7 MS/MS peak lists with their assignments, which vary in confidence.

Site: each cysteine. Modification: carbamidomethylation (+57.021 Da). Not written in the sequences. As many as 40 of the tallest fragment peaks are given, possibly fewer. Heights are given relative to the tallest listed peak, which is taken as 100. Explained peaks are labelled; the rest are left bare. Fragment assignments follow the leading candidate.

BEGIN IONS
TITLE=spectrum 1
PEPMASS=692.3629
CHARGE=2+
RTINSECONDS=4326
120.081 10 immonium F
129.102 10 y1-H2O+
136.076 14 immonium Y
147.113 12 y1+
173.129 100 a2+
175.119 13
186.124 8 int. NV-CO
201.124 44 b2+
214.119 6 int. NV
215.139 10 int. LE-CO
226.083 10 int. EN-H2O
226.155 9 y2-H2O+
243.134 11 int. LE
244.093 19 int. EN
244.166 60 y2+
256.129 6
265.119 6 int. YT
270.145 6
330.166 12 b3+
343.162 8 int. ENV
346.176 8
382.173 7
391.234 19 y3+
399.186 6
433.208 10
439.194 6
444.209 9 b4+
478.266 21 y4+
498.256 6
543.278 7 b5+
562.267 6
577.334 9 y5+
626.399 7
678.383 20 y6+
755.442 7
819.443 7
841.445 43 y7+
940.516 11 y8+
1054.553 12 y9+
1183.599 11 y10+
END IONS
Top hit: SLENVYTVSFPK (confidence 0.99)
Elemental formula: C64H98N14O20
Monoisotopic mass: 1382.7082 Da
Intensity explained: 84%
Observed mass: 1382.711 Da

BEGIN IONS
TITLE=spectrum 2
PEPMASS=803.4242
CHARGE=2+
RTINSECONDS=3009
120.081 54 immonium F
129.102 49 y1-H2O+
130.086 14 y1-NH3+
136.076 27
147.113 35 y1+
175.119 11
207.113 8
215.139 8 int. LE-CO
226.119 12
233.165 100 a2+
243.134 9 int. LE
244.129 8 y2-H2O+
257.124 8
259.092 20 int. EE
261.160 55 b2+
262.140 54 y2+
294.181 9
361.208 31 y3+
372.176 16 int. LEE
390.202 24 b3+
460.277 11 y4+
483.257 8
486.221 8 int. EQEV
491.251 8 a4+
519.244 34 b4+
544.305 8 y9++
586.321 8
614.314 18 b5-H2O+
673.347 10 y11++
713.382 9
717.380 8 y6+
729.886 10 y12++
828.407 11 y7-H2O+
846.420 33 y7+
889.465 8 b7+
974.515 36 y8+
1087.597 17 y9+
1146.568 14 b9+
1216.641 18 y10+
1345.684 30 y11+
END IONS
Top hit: FLEEIKEQEVVDK (confidence 0.99)
Elemental formula: C72H116N16O25
Monoisotopic mass: 1604.8298 Da
Intensity explained: 89%
Observed mass: 1604.834 Da

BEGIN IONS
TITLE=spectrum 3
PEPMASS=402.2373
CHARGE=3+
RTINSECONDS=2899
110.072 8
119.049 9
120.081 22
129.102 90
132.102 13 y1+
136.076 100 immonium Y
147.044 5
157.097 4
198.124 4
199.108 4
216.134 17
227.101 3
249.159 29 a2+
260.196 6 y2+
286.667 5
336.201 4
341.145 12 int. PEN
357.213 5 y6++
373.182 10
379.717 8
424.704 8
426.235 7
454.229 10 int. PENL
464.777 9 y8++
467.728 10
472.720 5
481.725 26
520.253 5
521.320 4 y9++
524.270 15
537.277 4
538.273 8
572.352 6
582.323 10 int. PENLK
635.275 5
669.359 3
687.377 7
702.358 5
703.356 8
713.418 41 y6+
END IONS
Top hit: YISKPENLKL (confidence 0.99)
Elemental formula: C56H93N13O16
Monoisotopic mass: 1203.6863 Da
Intensity explained: 43%
Observed mass: 1203.690 Da

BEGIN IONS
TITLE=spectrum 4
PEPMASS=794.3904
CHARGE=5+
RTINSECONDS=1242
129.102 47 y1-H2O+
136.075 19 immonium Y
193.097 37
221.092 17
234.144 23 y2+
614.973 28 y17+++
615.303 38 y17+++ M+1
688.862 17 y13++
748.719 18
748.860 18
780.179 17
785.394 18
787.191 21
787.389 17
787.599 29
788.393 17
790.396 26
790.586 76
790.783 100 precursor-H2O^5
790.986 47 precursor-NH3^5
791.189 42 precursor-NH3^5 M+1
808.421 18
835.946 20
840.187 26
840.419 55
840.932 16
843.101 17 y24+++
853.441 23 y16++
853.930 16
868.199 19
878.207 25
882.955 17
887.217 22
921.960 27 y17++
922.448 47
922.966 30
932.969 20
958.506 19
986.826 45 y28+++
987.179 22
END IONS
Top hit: (ac)-YGYGQGAGTLSTDKGESLGIKHEEAPGHRPTTNPNASK (confidence 0.60)
Observed mass: 3966.916 Da

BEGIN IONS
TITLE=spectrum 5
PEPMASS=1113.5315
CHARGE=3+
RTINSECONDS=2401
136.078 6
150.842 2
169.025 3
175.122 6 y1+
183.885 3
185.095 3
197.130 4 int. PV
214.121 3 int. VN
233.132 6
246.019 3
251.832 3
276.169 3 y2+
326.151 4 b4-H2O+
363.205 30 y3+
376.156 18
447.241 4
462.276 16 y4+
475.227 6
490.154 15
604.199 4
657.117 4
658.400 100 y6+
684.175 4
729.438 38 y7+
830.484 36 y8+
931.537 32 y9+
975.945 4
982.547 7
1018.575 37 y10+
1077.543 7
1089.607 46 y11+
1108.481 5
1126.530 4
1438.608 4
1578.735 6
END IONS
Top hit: (carb)-GVGSVNVCVSSSRGGVVCGDLCASTTAPVVSTR (confidence 0.90)
Elemental formula: C133H228N44O50S3
Monoisotopic mass: 3337.5813 Da
Intensity explained: 75%
Observed mass: 3337.573 Da

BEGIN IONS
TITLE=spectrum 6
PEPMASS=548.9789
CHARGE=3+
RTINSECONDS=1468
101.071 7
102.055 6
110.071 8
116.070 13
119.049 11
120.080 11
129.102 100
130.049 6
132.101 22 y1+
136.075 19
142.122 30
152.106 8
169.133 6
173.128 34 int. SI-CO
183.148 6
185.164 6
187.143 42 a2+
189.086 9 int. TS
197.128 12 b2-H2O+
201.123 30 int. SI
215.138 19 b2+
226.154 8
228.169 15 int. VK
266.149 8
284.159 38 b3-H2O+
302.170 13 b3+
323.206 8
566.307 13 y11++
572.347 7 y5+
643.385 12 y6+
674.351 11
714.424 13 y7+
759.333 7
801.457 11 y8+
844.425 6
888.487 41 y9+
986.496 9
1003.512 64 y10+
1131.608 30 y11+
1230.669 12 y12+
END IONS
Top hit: ITSIVKDSSAARNGLL (confidence 0.99)
Elemental formula: C70H125N21O24
Monoisotopic mass: 1643.9206 Da
Intensity explained: 60%
Observed mass: 1643.915 Da

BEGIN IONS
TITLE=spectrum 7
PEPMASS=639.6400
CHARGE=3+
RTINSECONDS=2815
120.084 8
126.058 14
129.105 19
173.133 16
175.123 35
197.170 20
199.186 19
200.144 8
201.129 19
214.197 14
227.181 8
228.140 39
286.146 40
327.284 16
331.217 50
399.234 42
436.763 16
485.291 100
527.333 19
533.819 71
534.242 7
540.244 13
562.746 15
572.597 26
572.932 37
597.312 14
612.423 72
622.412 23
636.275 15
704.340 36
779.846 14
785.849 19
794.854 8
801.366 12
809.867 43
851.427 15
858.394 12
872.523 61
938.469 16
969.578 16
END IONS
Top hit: SPNFFQEPPPYSPPVGR picked at isotope +1 (confidence 0.25) / SPN(deam)FFQEPPPYSPPVGR (confidence 0.15) / SPNFFQ(deam)EPPPYSPPVGR (confidence 0.15)
Observed mass: 1915.898 Da (M+1 peak)

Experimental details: Sample origin: Homo sapiens. The technique used to fragment the peptides was HCD.